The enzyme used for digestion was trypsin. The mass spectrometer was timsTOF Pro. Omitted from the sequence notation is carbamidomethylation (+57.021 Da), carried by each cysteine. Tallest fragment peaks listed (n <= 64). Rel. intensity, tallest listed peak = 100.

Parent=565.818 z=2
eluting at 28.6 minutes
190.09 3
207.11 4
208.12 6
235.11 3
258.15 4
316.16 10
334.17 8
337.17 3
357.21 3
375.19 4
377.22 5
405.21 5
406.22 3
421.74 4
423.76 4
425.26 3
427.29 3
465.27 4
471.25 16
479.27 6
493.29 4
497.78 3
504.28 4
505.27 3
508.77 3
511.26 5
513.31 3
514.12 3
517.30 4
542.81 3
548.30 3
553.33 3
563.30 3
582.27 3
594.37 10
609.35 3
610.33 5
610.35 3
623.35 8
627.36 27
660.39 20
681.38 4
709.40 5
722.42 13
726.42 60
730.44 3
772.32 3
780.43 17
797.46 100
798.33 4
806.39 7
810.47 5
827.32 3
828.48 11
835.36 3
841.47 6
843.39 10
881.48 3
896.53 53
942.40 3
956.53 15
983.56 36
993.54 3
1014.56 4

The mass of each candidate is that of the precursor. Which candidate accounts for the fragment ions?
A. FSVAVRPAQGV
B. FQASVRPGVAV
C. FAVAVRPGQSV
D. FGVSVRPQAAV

Option A. Matching the b and y ions to the spectrum gives 13 for A, 1 for B, 1 for C and 1 for D.

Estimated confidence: 99%
Identified fragments: [(207.11, "a2+"), (235.11, "b2+"), (316.16, "b3-H2O+"), (334.17, "b3+"), (357.21, "SVAV internal"), (377.22, "a4+"), (405.21, "b4+"), (406.22, "b8-NH3++"), (471.25, "y5+"), (504.28, "b5+"), (610.33, "y6-NH3+"), (627.36, "y6+"), (660.39, "b6+"), (709.40, "y7-NH3+"), (726.42, "y7+"), (780.43, "y8-NH3+"), (797.46, "y8+"), (810.47, "b8-H2O+"), (828.48, "b8+"), (896.53, "y9+"), (956.53, "b9+"), (983.56, "y10+")]